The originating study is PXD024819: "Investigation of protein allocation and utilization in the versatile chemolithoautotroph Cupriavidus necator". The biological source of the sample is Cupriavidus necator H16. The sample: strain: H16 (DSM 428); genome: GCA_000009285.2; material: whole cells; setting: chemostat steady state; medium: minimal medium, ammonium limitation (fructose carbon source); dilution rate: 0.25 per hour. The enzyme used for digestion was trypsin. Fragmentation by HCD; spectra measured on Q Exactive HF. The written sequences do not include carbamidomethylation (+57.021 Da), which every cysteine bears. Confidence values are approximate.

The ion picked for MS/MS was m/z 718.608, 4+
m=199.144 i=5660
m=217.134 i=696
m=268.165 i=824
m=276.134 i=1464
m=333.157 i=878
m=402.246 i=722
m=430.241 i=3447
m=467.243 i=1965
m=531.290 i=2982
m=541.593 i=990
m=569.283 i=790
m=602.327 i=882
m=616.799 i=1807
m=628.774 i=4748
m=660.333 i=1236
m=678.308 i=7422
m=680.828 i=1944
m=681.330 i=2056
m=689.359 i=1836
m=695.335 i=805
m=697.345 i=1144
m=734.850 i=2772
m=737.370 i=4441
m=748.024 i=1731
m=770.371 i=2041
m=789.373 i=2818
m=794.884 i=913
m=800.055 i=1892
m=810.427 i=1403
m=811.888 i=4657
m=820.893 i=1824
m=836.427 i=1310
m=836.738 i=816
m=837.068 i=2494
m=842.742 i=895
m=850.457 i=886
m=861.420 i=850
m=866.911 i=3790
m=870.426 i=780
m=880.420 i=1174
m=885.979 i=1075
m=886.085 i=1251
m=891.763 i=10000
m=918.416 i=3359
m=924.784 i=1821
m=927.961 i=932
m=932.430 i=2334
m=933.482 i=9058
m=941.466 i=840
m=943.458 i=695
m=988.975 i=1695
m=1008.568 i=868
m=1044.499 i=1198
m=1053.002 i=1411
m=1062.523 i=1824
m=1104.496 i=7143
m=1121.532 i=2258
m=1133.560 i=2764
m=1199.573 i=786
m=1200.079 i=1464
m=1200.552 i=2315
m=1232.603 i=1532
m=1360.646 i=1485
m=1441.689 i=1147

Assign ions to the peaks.
430.241 y(4), 660.333 y(6) +ET, 789.373 y(7) +E, 918.416 y(8) +E, 1104.496 y(9) +W, 616.799 y(10)++ +K, 1360.646 y(12) +GA, 680.828 y(12)++, 737.370 y(13)++ +I, 794.884 y(14)++ +D, 866.911 y(16)++ +GS, 932.430 y(17)++ +M, 988.975 y(18)++ +L, 1053.002 y(19)++ +Q, 1121.532 y(20)++ +H, 748.024 y(20)+++, 1199.573 y(22)++ +GV, 800.055 y(22)+++, 842.742 y(23)+++ +Q, 891.763 y(24)+++ +F, 924.784 y(25)+++ +V, 199.144 b(2) +VV, 531.290 b(5) +FQG, 1008.568 b(9), 276.134 int FQ, 333.157 int FQG, 681.330 y(12)++ M+1, 1200.079 y(22)++ M+1

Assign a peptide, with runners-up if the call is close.
VVFQGVHQLMGSDIGAKWEEETPGTR (confidence 0.99)
Further peaks fit a co-eluting peptide: WRDGAAHSGDAQVLATVAEPFSAEGGLR (4+), giving 402.246 y(4), 602.327 y(6), 689.359 y(7), 836.427 y(8), 933.482 y(9), 1062.523 y(10), 1133.560 y(11)